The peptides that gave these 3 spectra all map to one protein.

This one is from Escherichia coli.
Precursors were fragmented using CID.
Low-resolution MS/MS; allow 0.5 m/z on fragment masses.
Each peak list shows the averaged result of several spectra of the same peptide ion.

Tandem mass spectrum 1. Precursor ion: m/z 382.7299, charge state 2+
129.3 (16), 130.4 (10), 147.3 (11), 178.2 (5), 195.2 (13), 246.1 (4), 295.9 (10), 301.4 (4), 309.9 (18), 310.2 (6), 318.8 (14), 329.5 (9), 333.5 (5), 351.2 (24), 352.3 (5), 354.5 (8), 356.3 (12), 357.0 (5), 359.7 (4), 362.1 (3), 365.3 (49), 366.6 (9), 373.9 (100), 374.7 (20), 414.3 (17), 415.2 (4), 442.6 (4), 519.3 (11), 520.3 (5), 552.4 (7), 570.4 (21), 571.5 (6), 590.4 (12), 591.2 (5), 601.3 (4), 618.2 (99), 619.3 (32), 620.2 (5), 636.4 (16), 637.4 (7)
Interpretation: GHRPAVK
Confidence in the match: 0.98
Explained peaks:
129.3 (16) none, 130.4 (10) none, 147.3 (11) none, 178.2 (5) none, 195.2 (13) b2, 246.1 (4) y2, 295.9 (10) none, 301.4 (4) none, 309.9 (18) b6^2, 310.2 (6) none, 318.8 (14) none, 329.5 (9) none, 333.5 (5) none, 351.2 (24) b3, 352.3 (5) b3 iso1, 354.5 (8) y6^2, 356.3 (12) none, 357.0 (5) none, 359.7 (4) none, 362.1 (3) none, 365.3 (49) none, 366.6 (9) none, 373.9 (100) precursor-H2O^2, 374.7 (20) none, 414.3 (17) y4, 415.2 (4) y4 iso1, 442.6 (4) none, 519.3 (11) b5, 520.3 (5) b5 iso1, 552.4 (7) y5-H2O, 570.4 (21) y5, 571.5 (6) y5 iso1, 590.4 (12) a6, 591.2 (5) none, 601.3 (4) b6-NH3, 618.2 (99) b6, 619.3 (32) b6 iso1, 620.2 (5) none, 636.4 (16) none, 637.4 (7) none

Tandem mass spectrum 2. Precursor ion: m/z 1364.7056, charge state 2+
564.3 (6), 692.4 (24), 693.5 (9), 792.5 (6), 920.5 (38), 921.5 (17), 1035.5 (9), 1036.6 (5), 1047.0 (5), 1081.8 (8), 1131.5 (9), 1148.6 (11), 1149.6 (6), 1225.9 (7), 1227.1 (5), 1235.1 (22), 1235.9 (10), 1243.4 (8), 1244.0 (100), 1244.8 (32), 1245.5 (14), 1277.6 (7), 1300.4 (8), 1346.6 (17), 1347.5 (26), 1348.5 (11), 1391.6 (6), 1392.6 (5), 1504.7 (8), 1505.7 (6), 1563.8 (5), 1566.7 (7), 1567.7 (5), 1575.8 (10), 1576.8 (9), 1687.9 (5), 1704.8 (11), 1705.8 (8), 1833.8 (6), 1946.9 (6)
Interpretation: EIPQVAGSLEEALNELDLDREFLK
Confidence in the match: 0.99
Explained peaks:
564.3 (6) none, 692.4 (24) y5, 693.5 (9) y5 iso1, 792.5 (6) none, 920.5 (38) y7, 921.5 (17) y7 iso1, 1035.5 (9) y8, 1036.6 (5) y8 iso1, 1047.0 (5) none, 1081.8 (8) y19^2, 1131.5 (9) y9-NH3 or y20^2, 1148.6 (11) y9, 1149.6 (6) y9 iso1, 1225.9 (7) none, 1227.1 (5) none, 1235.1 (22) none, 1235.9 (10) none, 1243.4 (8) none, 1244.0 (100) y22^2, 1244.8 (32) none, 1245.5 (14) none, 1277.6 (7) y10, 1300.4 (8) y23^2, 1346.6 (17) none, 1347.5 (26) none, 1348.5 (11) none, 1391.6 (6) y11, 1392.6 (5) y11 iso1, 1504.7 (8) y12, 1505.7 (6) y12 iso1, 1563.8 (5) b15-NH3, 1566.7 (7) none, 1567.7 (5) none, 1575.8 (10) y13, 1576.8 (9) y13 iso1, 1687.9 (5) y14-NH3, 1704.8 (11) y14, 1705.8 (8) y14 iso1, 1833.8 (6) y15, 1946.9 (6) y16

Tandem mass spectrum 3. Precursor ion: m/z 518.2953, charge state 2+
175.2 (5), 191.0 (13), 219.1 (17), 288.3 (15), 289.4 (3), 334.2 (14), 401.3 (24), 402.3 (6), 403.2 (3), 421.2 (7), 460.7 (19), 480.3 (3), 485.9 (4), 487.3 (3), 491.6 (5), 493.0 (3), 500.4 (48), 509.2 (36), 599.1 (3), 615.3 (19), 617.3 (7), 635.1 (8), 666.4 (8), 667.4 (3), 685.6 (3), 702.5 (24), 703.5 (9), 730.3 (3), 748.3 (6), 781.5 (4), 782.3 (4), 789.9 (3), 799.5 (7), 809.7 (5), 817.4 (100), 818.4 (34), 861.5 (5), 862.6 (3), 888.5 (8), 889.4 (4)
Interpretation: FADSTLIIR
Confidence in the match: 0.99
Explained peaks:
175.2 (5) y1, 191.0 (13) a2, 219.1 (17) b2, 288.3 (15) y2, 289.4 (3) none, 334.2 (14) b3, 401.3 (24) y3, 402.3 (6) y3 iso1, 403.2 (3) none, 421.2 (7) b4, 460.7 (19) none, 480.3 (3) none, 485.9 (4) none, 487.3 (3) none, 491.6 (5) none, 493.0 (3) none, 500.4 (48) none, 509.2 (36) precursor-H2O^2, 599.1 (3) none, 615.3 (19) y5, 617.3 (7) b6-H2O, 635.1 (8) none, 666.4 (8) none, 667.4 (3) none, 685.6 (3) none, 702.5 (24) y6, 703.5 (9) y6 iso1, 730.3 (3) b7-H2O, 748.3 (6) b7, 781.5 (4) none, 782.3 (4) none, 789.9 (3) none, 799.5 (7) y7-H2O, 809.7 (5) none, 817.4 (100) y7, 818.4 (34) y7 iso1, 861.5 (5) b8, 862.6 (3) b8 iso1, 888.5 (8) y8, 889.4 (4) y8 iso1

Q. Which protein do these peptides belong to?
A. Glutamine synthetase (glnA, P0A9C5).

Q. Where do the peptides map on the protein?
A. FADSTLIIR (81-89), GHRPAVK (171-177), EIPQVAGSLEEALNELDLDREFLK (407-430).

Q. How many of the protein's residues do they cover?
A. Residue count: 40 covered of 469 total (9%).